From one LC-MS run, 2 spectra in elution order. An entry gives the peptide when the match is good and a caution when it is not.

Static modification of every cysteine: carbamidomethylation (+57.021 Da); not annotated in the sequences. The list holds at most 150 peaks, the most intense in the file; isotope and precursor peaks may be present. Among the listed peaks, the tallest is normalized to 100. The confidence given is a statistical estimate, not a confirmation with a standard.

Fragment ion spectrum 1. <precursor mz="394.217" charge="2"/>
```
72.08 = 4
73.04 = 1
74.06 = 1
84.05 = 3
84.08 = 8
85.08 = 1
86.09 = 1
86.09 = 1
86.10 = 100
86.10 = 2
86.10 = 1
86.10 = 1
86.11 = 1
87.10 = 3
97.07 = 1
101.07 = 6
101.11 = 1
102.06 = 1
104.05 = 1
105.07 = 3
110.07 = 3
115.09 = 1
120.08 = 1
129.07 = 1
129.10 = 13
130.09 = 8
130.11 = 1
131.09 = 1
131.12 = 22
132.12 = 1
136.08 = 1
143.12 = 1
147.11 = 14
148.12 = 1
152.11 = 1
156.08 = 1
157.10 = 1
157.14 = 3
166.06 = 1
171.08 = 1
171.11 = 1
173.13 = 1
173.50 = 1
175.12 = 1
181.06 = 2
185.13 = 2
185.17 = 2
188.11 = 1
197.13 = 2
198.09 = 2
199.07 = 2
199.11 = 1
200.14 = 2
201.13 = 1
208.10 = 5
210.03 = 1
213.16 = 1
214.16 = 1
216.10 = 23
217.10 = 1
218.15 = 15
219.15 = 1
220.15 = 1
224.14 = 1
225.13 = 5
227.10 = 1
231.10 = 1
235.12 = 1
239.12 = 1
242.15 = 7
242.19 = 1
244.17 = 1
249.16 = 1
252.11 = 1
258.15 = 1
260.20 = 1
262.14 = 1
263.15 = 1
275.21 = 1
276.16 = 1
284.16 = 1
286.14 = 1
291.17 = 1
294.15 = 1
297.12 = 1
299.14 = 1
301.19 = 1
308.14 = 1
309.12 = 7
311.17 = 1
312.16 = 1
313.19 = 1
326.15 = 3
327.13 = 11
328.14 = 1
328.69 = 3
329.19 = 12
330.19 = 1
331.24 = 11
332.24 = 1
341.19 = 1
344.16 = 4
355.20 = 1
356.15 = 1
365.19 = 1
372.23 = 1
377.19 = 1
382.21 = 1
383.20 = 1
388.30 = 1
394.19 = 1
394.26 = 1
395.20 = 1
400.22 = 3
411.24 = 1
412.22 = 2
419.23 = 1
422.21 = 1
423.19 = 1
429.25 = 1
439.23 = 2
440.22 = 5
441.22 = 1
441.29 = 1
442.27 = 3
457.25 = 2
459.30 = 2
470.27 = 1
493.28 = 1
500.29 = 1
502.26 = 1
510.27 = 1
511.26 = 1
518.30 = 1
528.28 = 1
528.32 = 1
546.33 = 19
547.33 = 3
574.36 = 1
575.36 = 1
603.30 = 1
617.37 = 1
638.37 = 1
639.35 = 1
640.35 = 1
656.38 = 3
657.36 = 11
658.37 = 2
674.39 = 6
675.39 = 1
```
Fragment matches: none
Potential peptides: no reliable match

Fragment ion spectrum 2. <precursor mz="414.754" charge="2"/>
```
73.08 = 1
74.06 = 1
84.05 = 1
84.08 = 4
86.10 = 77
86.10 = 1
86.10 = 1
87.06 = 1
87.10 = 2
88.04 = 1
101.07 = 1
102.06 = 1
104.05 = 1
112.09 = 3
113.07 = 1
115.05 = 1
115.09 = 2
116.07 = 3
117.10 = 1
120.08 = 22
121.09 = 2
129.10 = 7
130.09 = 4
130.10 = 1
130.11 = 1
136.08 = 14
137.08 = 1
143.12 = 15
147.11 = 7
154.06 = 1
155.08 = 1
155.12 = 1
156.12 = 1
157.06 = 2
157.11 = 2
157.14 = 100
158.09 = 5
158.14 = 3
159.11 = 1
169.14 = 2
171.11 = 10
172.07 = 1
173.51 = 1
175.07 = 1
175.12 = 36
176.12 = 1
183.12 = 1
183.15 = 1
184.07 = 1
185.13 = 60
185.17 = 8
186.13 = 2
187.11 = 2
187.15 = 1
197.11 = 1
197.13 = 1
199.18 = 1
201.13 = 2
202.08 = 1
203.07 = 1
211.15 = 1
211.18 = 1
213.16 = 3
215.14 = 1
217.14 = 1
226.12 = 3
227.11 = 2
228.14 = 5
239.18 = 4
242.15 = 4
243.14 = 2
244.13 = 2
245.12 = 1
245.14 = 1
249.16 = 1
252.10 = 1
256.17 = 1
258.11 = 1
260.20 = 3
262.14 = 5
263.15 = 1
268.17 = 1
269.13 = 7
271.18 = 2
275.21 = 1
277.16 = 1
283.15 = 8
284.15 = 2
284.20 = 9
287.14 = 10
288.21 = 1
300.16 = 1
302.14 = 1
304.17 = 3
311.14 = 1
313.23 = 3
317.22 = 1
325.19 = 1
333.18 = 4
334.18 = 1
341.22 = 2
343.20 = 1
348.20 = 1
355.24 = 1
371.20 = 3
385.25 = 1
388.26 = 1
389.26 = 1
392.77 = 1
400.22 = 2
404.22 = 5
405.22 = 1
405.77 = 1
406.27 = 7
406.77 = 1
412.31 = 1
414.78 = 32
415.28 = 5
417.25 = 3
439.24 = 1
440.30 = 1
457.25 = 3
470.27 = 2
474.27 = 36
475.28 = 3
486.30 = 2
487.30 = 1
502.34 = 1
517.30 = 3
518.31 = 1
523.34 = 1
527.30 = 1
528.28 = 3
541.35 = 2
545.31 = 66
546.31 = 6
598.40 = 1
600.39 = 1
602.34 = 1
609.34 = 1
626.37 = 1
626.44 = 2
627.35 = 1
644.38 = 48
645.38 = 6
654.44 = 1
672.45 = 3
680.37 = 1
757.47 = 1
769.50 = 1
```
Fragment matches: 175.12 is y1, 304.17 is y2, 474.27 is y4, 644.38 is y6, 757.47 is y7, 185.13 is b2, 242.15 is b3, 355.24 is b4, 157.11 is y1-H2O, 158.09 is y1-NH3, 287.14 is y2-NH3, 457.25 is y4-NH3, 626.37 is y6-H2O, 627.35 is y6-NH3, 157.14 is a2, 143.12 is internal LG-CO, 171.11 is internal LG, 284.20 is internal LGL, 300.16 is internal AVE, 341.22 is internal GLAV, 84.05 is Imm-E-H2O, 86.10 is Imm-L/I, 102.06 is Imm-E, 112.09 is Imm-R-NH3, 158.14 is a2 iso1, 176.12 is y1 iso1, 186.13 is b2 iso1, 475.28 is y4 iso1, 645.38 is y6 iso1
Potential peptides:
- ALGLAVER - speculative
- ALGALVER - speculative
These differ by one swap of neighbours.
Apparently also in the isolation window: FYIAADK, charge 2, m/z 414.22; its peaks: 147.11 is y1, 262.14 is y2, 311.14 is b2, 333.18 is y3, 404.22 is y4, 517.30 is y5, 680.37 is y6

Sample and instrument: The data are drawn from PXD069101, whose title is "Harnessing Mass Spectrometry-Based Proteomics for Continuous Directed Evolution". organism=Saccharomyces cerevisiae. Yeast OrthoRep populations carrying the Arabidopsis methionine synthases AtMS1 or AtMS2 were continuously evolved under rising selenomethionine in methionine-free medium. Label-free untargeted proteomics compared evolved with unevolved (starter) populations of each enzyme to assess target enzyme abundance and host methionine metabolic adaptation. Experimental condition: method: nano C18 LC, Orbitrap Fusion DDA, label-free. Proteolysis: trypsin. Fragmentation type: HCD.